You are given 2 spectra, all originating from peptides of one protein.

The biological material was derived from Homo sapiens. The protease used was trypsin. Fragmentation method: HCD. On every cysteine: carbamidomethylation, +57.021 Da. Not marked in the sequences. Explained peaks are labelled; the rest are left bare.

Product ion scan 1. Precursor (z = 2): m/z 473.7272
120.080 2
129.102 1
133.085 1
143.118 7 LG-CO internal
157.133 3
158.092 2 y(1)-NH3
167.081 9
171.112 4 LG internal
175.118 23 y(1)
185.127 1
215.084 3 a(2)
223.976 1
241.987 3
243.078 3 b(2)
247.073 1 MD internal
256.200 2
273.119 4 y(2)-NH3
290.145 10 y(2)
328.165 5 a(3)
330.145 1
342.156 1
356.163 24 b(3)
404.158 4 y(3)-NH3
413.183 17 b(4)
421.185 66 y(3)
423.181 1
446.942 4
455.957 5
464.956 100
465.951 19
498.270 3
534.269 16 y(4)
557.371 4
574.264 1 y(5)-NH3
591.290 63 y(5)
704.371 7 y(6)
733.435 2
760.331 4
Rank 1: (pyro)-QMLGIMDR (very strong, 99%)

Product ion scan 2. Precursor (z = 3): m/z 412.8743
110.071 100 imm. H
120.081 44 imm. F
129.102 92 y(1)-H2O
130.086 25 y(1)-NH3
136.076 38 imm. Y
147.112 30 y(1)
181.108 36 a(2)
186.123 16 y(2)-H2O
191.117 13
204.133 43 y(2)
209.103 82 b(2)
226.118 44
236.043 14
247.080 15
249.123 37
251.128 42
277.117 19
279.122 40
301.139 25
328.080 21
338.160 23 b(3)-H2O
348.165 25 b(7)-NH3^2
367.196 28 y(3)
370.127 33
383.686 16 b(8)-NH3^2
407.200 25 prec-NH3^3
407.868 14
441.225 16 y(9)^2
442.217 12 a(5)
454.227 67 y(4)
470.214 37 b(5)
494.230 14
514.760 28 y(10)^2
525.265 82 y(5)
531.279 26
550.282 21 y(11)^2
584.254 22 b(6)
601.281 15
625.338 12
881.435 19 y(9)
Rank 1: HAFGGNKASYGK (very strong, 99%)

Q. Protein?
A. ATP-dependent RNA helicase DHX8 (DHX8, Q14562).

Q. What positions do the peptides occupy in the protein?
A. HAFGGNKASYGK (541-552), QMLGIMDR (1081-1088).

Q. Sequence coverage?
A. The coverage comes to 20 of 1220 residues, or 2%.